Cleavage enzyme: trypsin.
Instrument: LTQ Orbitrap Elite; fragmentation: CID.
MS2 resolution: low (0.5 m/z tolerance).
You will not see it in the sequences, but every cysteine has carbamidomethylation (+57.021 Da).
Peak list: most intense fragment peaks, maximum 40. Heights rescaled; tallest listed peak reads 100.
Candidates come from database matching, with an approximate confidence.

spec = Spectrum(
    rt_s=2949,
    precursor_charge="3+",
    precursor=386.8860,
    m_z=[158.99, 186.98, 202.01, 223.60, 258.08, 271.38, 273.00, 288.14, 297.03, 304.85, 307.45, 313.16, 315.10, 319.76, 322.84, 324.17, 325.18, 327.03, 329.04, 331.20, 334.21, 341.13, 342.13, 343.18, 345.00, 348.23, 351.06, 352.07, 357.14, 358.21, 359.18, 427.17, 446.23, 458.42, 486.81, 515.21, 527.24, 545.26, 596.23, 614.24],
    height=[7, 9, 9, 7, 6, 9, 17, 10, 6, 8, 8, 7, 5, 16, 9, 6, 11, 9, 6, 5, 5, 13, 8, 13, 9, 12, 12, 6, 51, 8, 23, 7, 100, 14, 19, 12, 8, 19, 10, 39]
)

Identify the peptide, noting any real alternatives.
- DASIQVVSAIR: 99%

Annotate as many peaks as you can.
y4 at 446.23, b7 2+ at 357.14, b6 at 614.24, y3 at 359.18, y5 at 545.26, y9 2+ at 486.81, y5 2+ at 273.00, y3-H2O at 341.13, b5 at 515.21, b7-H2O 2+ at 348.23, b6-H2O at 596.23, y2 at 288.14, y6 2+ at 322.84, b2 at 186.98, y5-H2O at 527.24, a2 at 158.99, y4 2+ at 223.60, b9-H2O 2+ at 427.17, b5 2+ at 258.08

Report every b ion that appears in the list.
b2, b5, b6 and b7.

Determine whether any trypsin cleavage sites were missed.
No site was missed.

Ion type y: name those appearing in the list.
y2, y3, y4, y5, y6 and y9.

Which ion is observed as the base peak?
The peak at m/z 446.23 is y4: the last 4 residues (SAIR), charge 1+.